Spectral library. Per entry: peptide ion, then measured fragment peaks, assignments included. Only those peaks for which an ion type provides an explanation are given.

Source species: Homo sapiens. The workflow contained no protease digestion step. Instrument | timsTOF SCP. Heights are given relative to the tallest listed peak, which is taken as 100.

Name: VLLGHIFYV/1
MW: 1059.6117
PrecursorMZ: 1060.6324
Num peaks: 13
308.174 16 int. LGH
421.256 14 int. LLGH
424.224 2 int. IFY
455.242 7 int. GHIF
492.331 74 a5
520.326 100 b5
605.415 45 a6
633.409 59 b6
735.388 11 y6
752.477 2 a7
780.483 20 b7
943.548 4 b8
1042.608 3 parent-H2O
Assignment confidence: confident

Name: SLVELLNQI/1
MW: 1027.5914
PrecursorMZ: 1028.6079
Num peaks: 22
229.118 8 int. VE
300.195 19 b3
342.205 19 int. LVE
374.203 7 y3
411.229 16 b4-H2O
429.237 74 b4
455.287 14 int. LVEL
470.265 13 y4-NH3
487.287 10 y4
514.325 20 a5
524.311 22 b5-H2O
542.321 100 b5
583.348 5 y5-NH3
600.378 7 y5
627.410 6 a6
637.395 15 b6-H2O
655.404 21 b6
711.410 5 y6-H2O
769.446 17 b7
880.483 8 b8-NH3
897.507 12 b8
1010.600 7 parent-H2O
Assignment confidence: probable
Other candidates: VVTELLQLN (unlikely)

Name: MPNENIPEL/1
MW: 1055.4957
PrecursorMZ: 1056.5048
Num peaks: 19
341.146 3 int. PNE
343.150 2 b3
358.137 1 int. NEN
358.194 7 y3
444.193 1 a4
455.185 3 int. PNEN
456.194 1 int. PNEN+i
471.282 2 y4
472.188 5 b4
558.243 2 a5
568.274 13 int. PNENI
569.205 4 b5-NH3
585.330 1 y5
586.231 30 b5
671.319 35 a6
682.289 20 b6-NH3
699.316 100 b6
1038.487 2 parent-H2O
1039.468 11 parent-NH3
Assignment confidence: confident

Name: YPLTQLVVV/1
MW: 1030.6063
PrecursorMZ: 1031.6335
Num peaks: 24
294.182 12 int. PLT-H2O
312.196 8 int. PLT
343.198 19 int. LTQ
374.209 11 b3
440.252 40 int. PLTQ
442.270 19 int. TQLV
447.261 5 a4
456.284 6 int. LTQL
475.258 36 b4
553.335 56 int. PLTQL
557.365 10 y5
575.317 16 a5
585.301 25 b5-H2O
603.315 63 b5
652.401 51 int. PLTQLV
688.405 66 a6
698.389 20 b6-H2O
716.401 100 b6
787.471 20 a7
815.468 87 b7
886.553 6 a8
896.532 4 b8-H2O
914.538 15 b8
1013.606 6 parent-H2O
Assignment confidence: confident